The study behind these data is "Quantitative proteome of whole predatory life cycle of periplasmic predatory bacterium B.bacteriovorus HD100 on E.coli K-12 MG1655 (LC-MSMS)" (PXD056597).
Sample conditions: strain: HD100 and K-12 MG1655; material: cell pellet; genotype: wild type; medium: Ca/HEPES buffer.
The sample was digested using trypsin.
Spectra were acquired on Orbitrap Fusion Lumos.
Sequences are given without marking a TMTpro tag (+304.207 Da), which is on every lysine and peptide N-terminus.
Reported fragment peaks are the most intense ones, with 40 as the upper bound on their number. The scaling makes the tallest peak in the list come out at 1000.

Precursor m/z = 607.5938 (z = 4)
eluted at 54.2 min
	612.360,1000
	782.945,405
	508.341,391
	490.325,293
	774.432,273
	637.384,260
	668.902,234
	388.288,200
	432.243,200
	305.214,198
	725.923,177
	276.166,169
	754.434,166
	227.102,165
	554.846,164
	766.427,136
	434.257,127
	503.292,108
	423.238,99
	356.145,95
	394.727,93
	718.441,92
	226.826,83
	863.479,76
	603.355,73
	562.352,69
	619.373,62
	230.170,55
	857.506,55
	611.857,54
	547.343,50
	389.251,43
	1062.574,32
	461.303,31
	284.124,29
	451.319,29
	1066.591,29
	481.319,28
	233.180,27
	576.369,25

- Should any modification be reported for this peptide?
  No, none to report.

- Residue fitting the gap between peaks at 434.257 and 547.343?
  The spacing comes out at 113.086. That corresponds to leucine or isoleucine (L/I), residue mass 113.084.

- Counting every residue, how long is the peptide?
  Peptide length = 14 residues.

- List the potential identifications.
  ELKEDINGGPEEKG
Posterior probability: 99%

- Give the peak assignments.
  227.102 internal-PE; 284.124 internal-GPE; 305.214 cleaved tag; 356.145 internal-PEE; 423.238 y5-H2O++; 432.243 y5++; 434.257 b1; 481.319 b3-H2O++; 490.325 b3++; 508.341 y2; 547.343 b2; 554.846 b4++; 562.352 internal-KE; 603.355 b5-H2O++; 612.360 b5++; 619.373 y3-H2O; 637.384 y3; 668.902 b6++; 725.923 b7++; 754.434 b8++; 766.427 y4; 774.432 b9-NH3++; 782.945 b9++; 863.479 y5

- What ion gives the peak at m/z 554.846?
  The identity of the m/z 554.846 peak is b4++: the first 4 residues (ELKE), charge 2+.